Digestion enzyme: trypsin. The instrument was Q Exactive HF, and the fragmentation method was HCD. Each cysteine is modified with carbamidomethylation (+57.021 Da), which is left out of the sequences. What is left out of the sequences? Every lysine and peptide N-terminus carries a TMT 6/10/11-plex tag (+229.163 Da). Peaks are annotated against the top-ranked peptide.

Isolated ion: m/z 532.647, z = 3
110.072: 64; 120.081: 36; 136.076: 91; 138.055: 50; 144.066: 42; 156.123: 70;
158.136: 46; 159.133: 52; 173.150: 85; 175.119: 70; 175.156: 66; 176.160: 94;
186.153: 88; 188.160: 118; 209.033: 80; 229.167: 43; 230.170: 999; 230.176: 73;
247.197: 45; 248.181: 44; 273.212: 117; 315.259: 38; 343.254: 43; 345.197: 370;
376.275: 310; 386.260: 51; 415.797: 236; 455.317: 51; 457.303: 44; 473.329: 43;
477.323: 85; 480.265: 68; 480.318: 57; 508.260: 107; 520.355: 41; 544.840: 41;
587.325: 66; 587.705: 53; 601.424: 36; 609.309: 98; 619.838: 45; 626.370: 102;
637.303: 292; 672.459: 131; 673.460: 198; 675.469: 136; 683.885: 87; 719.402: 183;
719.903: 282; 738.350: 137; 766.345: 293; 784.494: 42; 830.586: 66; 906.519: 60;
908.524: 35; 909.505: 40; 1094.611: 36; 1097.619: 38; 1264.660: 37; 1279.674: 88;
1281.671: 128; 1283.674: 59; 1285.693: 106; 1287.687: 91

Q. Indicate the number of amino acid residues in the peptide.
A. 7 residues in total.

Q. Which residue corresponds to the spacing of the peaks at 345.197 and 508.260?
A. The residue mass of tyrosine (Y) is 163.063, which matches the gap of 163.063.

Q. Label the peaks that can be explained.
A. 376.275 -> y1 +K | 830.586 -> y3 +PK | 415.797 -> y3 2+ | 480.318 -> y4 2+ +E | 544.840 -> y5 2+ +E | 626.370 -> y6 2+ +Y | 345.197 -> b1 +D | 508.260 -> b2 +Y | 637.303 -> b3 +E | 766.345 -> b4 +E | 480.265 -> a2 | 609.309 -> a3 | 738.350 -> a4 | 136.076 -> imm(Y) | 230.170 -> cleaved tag

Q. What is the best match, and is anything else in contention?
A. DYEEPKK
Est. probability: 0.99